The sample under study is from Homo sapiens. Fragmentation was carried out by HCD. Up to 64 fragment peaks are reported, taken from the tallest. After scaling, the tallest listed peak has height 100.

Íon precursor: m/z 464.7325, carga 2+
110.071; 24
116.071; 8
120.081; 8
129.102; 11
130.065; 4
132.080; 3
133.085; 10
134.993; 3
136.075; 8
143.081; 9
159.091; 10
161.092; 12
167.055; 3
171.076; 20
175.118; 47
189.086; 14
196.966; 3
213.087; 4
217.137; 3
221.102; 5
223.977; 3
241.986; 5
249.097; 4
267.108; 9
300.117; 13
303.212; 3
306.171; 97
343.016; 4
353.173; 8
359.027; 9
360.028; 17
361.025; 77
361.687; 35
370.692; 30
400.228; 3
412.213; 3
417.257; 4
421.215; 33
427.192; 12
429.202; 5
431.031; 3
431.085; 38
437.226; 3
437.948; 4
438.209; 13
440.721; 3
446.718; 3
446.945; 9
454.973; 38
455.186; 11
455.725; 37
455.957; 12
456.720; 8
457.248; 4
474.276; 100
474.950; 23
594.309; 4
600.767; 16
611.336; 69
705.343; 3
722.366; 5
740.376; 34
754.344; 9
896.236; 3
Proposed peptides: {"STEHGNKR": "very high"}
Theoretical neutral mass: 927.4522 Da | Precursor error: -1.9 ppm | Bond coverage: 7 of 7 | Measured neutral mass: 927.450 Da | Residues whose order the peaks leave open: none
Assigned peaks: 175.118 = y1, 303.212 = y2, 417.257 = y3, 474.276 = y4, 611.336 = y5, 306.171 = y5^2+, 740.376 = y6, 370.692 = y6^2+, 421.215 = y7^2+, 189.086 = b2, 455.186 = b4, 754.344 = b7, 400.228 = y3-17, 457.248 = y4-17, 594.309 = y5-17, 722.366 = y6-18, 361.687 = y6-18^2+, 412.213 = y7-18^2+, 171.076 = b2-18, 300.117 = b3-18, 161.092 = a2, 427.192 = a4, 455.725 = p-18^2+, 249.097 = EH-18 internal, 267.108 = EH internal, 437.226 = HGNK internal, 110.071 = immonium H